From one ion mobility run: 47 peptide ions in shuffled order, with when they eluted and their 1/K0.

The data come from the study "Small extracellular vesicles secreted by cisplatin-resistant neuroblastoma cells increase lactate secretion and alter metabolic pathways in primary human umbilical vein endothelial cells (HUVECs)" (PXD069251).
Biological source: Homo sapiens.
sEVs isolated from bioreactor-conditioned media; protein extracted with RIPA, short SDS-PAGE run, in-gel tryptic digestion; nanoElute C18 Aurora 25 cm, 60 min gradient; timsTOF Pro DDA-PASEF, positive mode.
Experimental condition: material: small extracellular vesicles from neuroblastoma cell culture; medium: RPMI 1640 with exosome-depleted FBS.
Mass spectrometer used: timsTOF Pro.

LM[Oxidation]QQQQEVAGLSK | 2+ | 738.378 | 15.8 min | 0.999
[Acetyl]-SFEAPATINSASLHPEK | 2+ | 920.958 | 30.3 min | 1.166
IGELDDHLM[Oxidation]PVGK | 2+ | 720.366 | 23.4 min | 1.018
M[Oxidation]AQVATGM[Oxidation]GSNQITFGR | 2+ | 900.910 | 22.5 min | 1.091
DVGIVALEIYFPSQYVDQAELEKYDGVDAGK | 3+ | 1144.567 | 57.0 min | 1.095
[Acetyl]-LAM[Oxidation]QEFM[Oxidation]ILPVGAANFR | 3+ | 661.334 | 50.8 min | 0.957
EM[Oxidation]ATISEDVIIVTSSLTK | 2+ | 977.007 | 52.3 min | 1.161
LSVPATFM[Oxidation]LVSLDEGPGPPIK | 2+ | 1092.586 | 51.4 min | 1.239
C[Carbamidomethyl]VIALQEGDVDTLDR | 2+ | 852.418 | 34.5 min | 1.088
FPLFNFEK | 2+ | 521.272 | 42.9 min | 0.860
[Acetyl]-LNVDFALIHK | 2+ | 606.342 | 41.5 min | 0.945
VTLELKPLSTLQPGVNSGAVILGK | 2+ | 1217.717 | 45.2 min | 1.337
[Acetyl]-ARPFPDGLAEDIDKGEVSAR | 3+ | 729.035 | 33.7 min | 1.013
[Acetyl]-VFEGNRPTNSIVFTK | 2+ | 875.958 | 35.7 min | 1.112
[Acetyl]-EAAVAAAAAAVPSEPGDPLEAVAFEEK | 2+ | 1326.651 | 50.4 min | 1.350
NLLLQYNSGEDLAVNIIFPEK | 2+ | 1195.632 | 56.1 min | 1.301
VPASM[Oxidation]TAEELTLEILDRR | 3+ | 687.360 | 44.8 min | 0.947
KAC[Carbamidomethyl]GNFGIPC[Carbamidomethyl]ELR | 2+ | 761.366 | 25.6 min | 1.015
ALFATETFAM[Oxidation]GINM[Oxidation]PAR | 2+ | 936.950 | 38.4 min | 1.139
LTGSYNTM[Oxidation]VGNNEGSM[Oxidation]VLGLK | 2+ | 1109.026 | 30.8 min | 1.189
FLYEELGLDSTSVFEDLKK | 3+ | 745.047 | 50.0 min | 1.006
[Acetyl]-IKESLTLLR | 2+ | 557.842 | 24.7 min | 0.909
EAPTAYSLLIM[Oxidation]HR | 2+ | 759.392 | 31.3 min | 1.065
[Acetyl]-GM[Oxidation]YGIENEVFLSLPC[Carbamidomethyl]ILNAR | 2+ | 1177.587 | 52.2 min | 1.277
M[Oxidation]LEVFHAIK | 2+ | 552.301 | 24.4 min | 0.909
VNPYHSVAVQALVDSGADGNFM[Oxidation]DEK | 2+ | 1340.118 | 35.8 min | 1.293
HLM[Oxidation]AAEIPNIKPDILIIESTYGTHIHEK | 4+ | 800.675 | 41.1 min | 1.058
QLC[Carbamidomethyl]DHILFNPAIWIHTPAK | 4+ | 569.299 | 45.3 min | 0.871
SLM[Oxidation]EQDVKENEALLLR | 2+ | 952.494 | 29.7 min | 1.187
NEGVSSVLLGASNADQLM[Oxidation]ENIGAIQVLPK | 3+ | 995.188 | 52.0 min | 1.268
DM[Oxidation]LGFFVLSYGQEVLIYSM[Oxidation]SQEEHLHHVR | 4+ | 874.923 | 54.6 min | 1.026
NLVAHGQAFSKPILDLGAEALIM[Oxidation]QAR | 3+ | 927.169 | 44.1 min | 1.192
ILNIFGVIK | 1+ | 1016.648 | 48.0 min | 1.276
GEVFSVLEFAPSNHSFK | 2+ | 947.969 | 42.6 min | 1.175
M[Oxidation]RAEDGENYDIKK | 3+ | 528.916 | 9.4 min | 0.805
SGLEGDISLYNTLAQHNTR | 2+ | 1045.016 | 35.7 min | 1.258
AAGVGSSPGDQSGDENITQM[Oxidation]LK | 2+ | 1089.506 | 24.2 min | 1.159
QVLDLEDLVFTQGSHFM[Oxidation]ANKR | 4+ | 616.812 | 43.3 min | 0.892
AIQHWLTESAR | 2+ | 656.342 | 20.6 min | 0.983
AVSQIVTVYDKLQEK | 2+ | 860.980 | 32.7 min | 1.170
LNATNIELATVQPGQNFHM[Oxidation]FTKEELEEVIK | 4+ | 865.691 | 44.8 min | 1.093
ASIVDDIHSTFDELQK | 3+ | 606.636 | 44.1 min | 0.832
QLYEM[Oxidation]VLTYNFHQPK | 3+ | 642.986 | 34.0 min | 0.927
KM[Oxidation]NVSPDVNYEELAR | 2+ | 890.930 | 23.4 min | 1.090
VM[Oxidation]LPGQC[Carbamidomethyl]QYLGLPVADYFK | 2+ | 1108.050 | 51.1 min | 1.257
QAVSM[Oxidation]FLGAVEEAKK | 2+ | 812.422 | 30.5 min | 1.062
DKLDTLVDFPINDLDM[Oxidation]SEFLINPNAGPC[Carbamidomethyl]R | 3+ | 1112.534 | 56.7 min | 1.073